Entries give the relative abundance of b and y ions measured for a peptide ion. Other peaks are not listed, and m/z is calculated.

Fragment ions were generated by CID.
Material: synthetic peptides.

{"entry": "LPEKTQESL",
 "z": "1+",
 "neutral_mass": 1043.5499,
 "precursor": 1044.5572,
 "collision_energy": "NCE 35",
 "data": {"826.430": [100, "b7"],"913.463": [89, "b8"],"705.378": [46, "y6"],"931.473": [38, "y8"],"468.282": [35, "b4"],"697.388": [32, "b6"],"834.420": [16, "y7"],"569.329": [10, "b5"],"340.187": [3, "b3"],"577.283": [1, "y5"],"476.235": [1, "y4"]}}

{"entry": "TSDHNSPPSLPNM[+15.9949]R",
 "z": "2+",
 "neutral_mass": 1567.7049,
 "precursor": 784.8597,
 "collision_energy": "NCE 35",
 "data": {"927.472": [100, "y8"],"642.248": [73, "b6"],"533.250": [58, "y4"],"1014.504": [36, "y9"],"1036.469": [36, "b10"],"633.306": [31, "y11²⁺"],"646.334": [27, "y5"],"555.216": [27, "b5"],"624.286": [23, "b12²⁺"],"739.301": [16, "b7"],"830.419": [16, "y7"],"1128.547": [13, "y10"],"441.173": [12, "b4"],"690.820": [10, "y12²⁺"],"733.366": [8, "y6"],"923.385": [8, "b9"],"462.196": [6, "b9²⁺"],"734.336": [6, "y13²⁺"],"464.239": [4, "y8²⁺"],"567.265": [3, "b11²⁺"],"436.197": [3, "y3"],"836.353": [3, "b8"],"1394.600": [2, "b13"],"322.154": [2, "y2"],"1133.522": [2, "b11"],"370.154": [1, "b7²⁺"],"1247.565": [1, "b12"],"1265.606": [1, "y11"],"304.114": [1, "b3"]}}

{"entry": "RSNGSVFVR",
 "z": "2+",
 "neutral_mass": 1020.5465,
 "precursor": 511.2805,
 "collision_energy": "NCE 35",
 "data": {"502.237": [100, "b5"],"847.442": [51, "b8"],"748.374": [48, "b7"],"175.119": [45, "y1"],"865.453": [35, "y8"],"601.305": [31, "b6"],"433.230": [25, "y8²⁺"],"778.421": [14, "y7"],"520.324": [13, "y4"],"664.378": [9, "y6"],"421.256": [5, "y3"],"415.205": [5, "b4"],"358.183": [4, "b3"],"389.714": [3, "y7²⁺"],"607.356": [2, "y5"],"274.187": [2, "y2"],"244.140": [2, "b2"],"424.225": [2, "b8²⁺"],"304.182": [2, "y5²⁺"],"332.692": [1, "y6²⁺"],"208.106": [1, "b4²⁺"],"301.156": [1, "b6²⁺"]}}

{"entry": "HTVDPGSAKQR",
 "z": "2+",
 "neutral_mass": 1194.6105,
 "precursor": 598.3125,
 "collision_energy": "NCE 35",
 "data": {"589.342": [100, "y5"],"429.725": [42, "y8²⁺"],"511.257": [22, "b10²⁺"],"858.443": [13, "y8"],"479.259": [8, "y9²⁺"],"1021.506": [6, "b10"],"453.209": [5, "b4"],"175.119": [5, "y1"],"550.262": [4, "b5"],"694.315": [4, "b7"],"431.272": [3, "y3"],"529.783": [3, "y10²⁺"],"338.182": [3, "b3"],"646.363": [2, "y6"],"502.310": [2, "y4"],"447.227": [2, "b9²⁺"],"303.178": [2, "y2"],"743.416": [1, "y7"],"372.212": [1, "y7²⁺"],"765.353": [1, "b8"],"323.685": [1, "y6²⁺"],"607.283": [1, "b6"],"304.145": [1, "b6²⁺"],"383.180": [1, "b8²⁺"],"893.448": [1, "b9"],"239.114": [1, "b2"],"295.174": [1, "y5²⁺"],"957.511": [1, "y9"],"1058.559": [1, "y10"]}}

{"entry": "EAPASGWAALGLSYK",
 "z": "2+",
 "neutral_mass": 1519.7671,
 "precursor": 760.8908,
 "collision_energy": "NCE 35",
 "data": {"660.851": [100, "y13²⁺"],"751.435": [36, "y7"],"822.472": [14, "y8"],"567.314": [13, "y5"],"1065.573": [11, "y10"],"397.208": [8, "y3"],"680.398": [7, "y6"],"699.310": [6, "b7"],"1124.573": [6, "b12"],"1152.605": [6, "y11"],"1008.551": [6, "y9"],"954.468": [4, "b10"],"696.370": [4, "y14²⁺"],"510.292": [3, "y4"],"841.384": [3, "b9"],"1011.489": [2, "b11"],"1211.605": [2, "b13"],"1320.695": [2, "y13"],"310.176": [2, "y2"],"770.347": [2, "b8"],"513.230": [1, "b6"],"1223.642": [1, "y12"],"1374.669": [1, "b14"],"456.209": [1, "b5"],"533.290": [1, "y10²⁺"],"369.177": [1, "b4"],"612.325": [1, "y12²⁺"],"576.806": [1, "y11²⁺"],"504.779": [1, "y9²⁺"],"298.140": [1, "b3"],"1391.732": [1, "y14"]}}

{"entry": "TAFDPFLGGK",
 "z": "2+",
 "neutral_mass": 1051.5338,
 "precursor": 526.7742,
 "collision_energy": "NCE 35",
 "data": {"880.456": [100, "y8"],"618.361": [42, "y6"],"733.388": [30, "y7"],"440.732": [25, "y8²⁺"],"173.092": [21, "b2"],"435.187": [17, "b4"],"320.160": [8, "b3"],"261.156": [4, "y3"],"261.158": [4, "y5²⁺"],"792.393": [4, "b7"],"309.684": [3, "y6²⁺"],"374.240": [2, "y4"],"476.250": [1, "y9²⁺"],"951.493": [1, "y9"],"849.414": [1, "b8"],"204.134": [1, "y2"],"679.309": [1, "b6"],"906.436": [1, "b9"],"521.308": [1, "y5"],"367.198": [1, "y7²⁺"],"532.240": [1, "b5"]}}